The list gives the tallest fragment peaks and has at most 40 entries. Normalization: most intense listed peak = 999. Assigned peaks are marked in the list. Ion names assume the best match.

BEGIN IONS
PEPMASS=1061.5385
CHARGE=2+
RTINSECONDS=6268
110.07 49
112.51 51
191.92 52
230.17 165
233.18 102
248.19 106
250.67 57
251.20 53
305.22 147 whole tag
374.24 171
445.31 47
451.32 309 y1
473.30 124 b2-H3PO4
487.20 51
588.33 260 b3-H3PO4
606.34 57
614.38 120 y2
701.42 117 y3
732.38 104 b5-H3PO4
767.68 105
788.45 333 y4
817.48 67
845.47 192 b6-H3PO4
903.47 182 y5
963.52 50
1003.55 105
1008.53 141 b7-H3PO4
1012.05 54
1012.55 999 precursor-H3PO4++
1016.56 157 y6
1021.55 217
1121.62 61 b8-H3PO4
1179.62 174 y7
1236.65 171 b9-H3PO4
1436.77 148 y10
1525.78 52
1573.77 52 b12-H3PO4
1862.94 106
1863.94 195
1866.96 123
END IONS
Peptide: [+304.2071]-S[+79.9663]VDSGIYLDSSYK[+304.2071] - confident, 99%
Modifications: a TMTpro tag on the N-terminus, phosphorylation on S1 and a TMTpro tag on K13; Formula: C79[13C]14H147N16[15N]4O33P; Monoisotopic mass: 2121.0528 Da; Intensity explained: 65%; Bond coverage: 8 of 12; Species: Mus musculus; Neutral mass: 2121.062 Da; Order not fixed by the main ion series: S1-D3, S4-I6

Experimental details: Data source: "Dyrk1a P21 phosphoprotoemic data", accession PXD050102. Taxon: Mus musculus. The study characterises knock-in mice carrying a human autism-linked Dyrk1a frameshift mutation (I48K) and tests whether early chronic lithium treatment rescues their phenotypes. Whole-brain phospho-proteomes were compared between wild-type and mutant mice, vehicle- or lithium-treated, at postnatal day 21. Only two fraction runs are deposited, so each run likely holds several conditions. Conditions of this sample: material: whole brain; time: postnatal day 21; extract: phosphopeptide immunoaffinity enrichment. Protein digestion was performed with trypsin. The fragmentation method was HCD, and the measurements were made on Orbitrap Fusion.